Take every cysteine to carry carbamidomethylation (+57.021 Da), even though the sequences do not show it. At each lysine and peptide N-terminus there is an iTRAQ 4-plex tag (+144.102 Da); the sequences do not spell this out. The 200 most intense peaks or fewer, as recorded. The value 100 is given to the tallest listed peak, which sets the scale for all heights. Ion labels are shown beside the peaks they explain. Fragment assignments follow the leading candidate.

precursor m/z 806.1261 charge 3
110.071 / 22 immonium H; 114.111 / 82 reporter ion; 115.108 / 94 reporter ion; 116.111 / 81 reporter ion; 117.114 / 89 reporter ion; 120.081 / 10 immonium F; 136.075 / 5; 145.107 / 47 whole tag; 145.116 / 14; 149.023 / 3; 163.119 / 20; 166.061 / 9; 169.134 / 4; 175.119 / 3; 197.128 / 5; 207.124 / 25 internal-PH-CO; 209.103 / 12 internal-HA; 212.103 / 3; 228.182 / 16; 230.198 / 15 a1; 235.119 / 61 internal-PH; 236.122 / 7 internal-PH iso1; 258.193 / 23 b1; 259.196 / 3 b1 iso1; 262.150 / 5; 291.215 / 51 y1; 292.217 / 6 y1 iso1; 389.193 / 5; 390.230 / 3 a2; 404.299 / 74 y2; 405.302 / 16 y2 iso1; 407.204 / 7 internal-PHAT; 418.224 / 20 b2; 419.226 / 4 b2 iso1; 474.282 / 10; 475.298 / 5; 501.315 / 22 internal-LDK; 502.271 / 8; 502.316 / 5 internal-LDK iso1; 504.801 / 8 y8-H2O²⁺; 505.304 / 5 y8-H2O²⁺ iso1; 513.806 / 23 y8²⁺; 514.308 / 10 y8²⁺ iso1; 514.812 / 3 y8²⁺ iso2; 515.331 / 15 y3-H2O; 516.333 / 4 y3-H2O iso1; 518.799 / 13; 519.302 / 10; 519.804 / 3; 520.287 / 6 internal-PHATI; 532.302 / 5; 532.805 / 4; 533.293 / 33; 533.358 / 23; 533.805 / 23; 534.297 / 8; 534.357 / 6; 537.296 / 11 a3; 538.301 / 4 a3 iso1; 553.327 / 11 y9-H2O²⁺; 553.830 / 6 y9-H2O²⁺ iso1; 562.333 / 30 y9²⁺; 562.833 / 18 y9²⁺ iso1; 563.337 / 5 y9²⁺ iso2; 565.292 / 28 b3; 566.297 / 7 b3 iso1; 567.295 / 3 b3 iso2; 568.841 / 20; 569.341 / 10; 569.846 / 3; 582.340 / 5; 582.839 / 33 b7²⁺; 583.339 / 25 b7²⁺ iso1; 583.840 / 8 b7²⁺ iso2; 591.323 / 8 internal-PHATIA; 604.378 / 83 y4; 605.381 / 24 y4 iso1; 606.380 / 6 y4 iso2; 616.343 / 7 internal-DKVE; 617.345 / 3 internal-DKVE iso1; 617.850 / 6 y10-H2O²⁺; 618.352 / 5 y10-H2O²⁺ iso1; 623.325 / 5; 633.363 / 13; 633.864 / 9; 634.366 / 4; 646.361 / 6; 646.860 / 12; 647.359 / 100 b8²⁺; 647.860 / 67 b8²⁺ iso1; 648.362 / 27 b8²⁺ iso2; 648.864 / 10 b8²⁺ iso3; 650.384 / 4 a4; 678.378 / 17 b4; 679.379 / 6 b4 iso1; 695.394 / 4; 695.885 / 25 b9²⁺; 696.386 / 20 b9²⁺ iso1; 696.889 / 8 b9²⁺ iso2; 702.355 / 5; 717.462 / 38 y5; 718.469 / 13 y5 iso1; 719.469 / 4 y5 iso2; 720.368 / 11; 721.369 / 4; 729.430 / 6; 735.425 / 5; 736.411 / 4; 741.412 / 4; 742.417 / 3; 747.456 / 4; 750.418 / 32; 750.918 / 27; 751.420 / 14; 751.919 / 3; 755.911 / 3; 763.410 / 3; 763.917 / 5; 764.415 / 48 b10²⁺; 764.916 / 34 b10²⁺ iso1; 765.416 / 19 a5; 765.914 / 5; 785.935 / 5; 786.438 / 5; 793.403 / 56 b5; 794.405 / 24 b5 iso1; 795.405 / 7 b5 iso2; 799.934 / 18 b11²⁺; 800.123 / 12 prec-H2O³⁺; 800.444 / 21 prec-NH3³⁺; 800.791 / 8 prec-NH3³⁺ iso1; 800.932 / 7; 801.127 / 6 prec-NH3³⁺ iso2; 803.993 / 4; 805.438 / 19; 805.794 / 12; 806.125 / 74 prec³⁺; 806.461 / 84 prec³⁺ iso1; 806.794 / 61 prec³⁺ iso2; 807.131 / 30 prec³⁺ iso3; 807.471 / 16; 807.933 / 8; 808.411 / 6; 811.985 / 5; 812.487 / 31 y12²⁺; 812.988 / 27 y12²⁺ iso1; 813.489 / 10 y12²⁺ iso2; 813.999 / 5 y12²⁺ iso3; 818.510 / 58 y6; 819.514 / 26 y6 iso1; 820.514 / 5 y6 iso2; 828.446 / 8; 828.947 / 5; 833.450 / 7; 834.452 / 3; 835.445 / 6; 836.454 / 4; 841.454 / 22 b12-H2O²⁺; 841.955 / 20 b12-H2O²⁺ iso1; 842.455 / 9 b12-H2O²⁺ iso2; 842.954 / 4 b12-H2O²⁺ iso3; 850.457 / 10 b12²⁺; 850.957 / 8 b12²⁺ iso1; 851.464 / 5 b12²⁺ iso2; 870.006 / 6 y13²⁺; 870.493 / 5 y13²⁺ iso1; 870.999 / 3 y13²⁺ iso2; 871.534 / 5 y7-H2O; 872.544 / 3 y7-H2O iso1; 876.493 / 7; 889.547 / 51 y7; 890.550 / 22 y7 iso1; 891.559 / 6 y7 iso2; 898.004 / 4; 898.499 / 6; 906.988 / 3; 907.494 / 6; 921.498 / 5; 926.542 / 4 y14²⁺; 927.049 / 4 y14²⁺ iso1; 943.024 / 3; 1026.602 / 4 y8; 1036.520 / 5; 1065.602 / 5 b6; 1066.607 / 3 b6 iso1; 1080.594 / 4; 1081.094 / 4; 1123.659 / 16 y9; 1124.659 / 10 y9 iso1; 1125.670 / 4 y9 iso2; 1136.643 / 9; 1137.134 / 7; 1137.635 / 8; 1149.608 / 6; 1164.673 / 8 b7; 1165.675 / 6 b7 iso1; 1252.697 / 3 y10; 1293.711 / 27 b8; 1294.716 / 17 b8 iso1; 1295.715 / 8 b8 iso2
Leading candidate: LCFLDKVEPHATIAEIK - 99%
Modifications: only the fixed ones | Formula: C102[13C]9H182N25[15N]3O29S | Monoisotopic mass: 2415.3561 Da | Share of listed intensity explained: 79% | Cleavages seen: 15 of 16 | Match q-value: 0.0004 | Residues the ladder does not order: A14-E15

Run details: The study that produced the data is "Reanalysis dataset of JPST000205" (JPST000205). Sampled organism(s): Homo sapiens. The sample was digested using trypsin. MS instrument: LTQ Orbitrap Velos.